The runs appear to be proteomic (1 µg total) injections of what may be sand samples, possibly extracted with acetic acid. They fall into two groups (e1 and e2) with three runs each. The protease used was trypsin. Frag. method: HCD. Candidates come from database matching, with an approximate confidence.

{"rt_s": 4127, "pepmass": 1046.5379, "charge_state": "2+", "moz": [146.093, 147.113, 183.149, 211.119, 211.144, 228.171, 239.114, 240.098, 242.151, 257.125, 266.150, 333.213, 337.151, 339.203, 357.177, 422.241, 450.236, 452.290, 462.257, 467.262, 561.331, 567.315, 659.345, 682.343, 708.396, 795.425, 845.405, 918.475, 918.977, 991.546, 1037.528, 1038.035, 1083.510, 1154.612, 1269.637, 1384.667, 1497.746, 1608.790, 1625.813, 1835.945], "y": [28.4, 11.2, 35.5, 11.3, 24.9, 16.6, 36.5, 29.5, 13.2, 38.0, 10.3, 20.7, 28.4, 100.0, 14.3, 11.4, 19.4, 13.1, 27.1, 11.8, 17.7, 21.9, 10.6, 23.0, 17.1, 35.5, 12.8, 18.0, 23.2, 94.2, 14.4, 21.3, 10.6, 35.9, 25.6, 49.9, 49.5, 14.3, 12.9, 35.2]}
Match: QQPLQLDDYPVSFVESVK
Reliability: high, 99%
Other possibilities: nothing close
Theoretical neutral mass: 2091.0524 Da; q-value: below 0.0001; Observed mass: 2091.061 Da; Order taken from the database: P3-L4, L6-D7, P10-V11, S16-V17
Marked peaks:
- 147.113: y1
- 183.149: int PL-CO
- 211.144: int PL
- 228.171: y2-H2O
- 239.114: b2-H2O
- 240.098: b2-NH3
- 242.151: int LQ
- 257.125: b2
- 333.213: y3
- 337.151: b3-NH3
- 339.203: int QPL
- 357.177: int QLD
- 450.236: b4-NH3
- 452.290: int PLQL
- 462.257: y4
- 467.262: b4
- 561.331: y5
- 567.315: int PLQLD
- 659.345: int PVSFVE
- 682.343: int PLQLDD
- 795.425: y7
- 918.475: y16++
- 918.977: y16++ isotope
- 991.546: y9
- 1037.528: p-H2O++
- 1038.035: p-H2O++ isotope
- 1083.510: b9-H2O
- 1154.612: y10
- 1269.637: y11
- 1384.667: b12
- 1497.746: y13
- 1608.790: y14-NH3
- 1625.813: y14
- 1835.945: y16